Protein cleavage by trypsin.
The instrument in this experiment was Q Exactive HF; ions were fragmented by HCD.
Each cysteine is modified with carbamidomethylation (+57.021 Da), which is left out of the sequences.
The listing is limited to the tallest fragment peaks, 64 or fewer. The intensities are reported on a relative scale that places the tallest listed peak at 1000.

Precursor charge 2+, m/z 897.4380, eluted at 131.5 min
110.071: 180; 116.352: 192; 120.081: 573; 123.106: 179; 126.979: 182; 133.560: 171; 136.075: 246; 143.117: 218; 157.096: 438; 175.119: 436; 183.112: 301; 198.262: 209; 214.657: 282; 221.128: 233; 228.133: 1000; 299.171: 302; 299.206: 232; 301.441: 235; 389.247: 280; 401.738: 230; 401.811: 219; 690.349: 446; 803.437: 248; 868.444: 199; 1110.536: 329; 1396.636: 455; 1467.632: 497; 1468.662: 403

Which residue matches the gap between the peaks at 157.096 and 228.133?
That is a gap of 71.037, so it matches alanine (A) (residue mass 71.037).

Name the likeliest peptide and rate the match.
VGAVAGNDCFIWDITR - 98%

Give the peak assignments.
m/z 175.12: y1
m/z 389.25: y3
m/z 690.35: y5
m/z 803.44: y6
m/z 1110.54: y8
m/z 1396.64: y11
m/z 157.10: b2
m/z 228.13: b3
m/z 299.17: internal GAVA
m/z 120.08: immonium F